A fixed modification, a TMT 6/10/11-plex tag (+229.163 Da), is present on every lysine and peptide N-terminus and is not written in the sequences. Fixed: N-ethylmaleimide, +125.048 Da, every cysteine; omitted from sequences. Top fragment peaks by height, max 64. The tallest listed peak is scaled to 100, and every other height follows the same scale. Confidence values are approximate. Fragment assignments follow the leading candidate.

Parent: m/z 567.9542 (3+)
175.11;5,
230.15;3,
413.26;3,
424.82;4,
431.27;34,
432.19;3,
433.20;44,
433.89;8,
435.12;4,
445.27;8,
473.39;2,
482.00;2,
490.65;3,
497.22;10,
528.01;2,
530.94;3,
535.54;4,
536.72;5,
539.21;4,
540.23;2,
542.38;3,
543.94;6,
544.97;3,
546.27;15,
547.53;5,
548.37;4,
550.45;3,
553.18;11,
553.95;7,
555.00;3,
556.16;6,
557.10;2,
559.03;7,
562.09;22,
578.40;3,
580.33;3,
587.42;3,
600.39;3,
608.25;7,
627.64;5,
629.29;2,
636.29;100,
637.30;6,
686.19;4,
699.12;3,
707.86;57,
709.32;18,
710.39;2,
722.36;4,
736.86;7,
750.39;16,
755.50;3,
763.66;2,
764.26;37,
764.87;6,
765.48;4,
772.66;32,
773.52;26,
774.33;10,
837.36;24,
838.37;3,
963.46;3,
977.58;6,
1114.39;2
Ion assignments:
175.11 → y1+
431.27 → y3+
546.27 → y4+
709.32 → y5+
433.20 → y6++
490.65 → y7++
629.29 → y9++
445.27 → b2+
608.25 → b3+
722.36 → b4+
837.36 → b5+
497.22 → b6++
636.29 → b8++
707.86 → b9++
764.26 → b10++
413.26 → y3-H2O+
963.46 → y7-NH3+
580.33 → a3+
562.09 → precursor-H2O+++
432.19 → y3+ 13C
710.39 → y5+ 13C
838.37 → b5+ 13C
Hits:
- TNYNDRYDE(+14.02)IR | fairly high, 90%
PTMs: methylation on E9
Mass error: +5.1 ppm
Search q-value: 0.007
Organism: Mus musculus
Neutral mass: 1700.841 Da
Residues the ladder does not order: T1-N2

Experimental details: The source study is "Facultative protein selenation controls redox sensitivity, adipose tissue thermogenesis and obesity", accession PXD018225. Sample: Mus musculus. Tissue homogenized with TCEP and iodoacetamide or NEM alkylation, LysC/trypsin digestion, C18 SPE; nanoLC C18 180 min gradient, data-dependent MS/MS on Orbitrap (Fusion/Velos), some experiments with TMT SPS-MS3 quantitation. Protease used: trypsin. The fragmentation method was CID, and the measurements were made on LTQ Orbitrap Velos. Fragment m/z values are accurate only to about 0.5.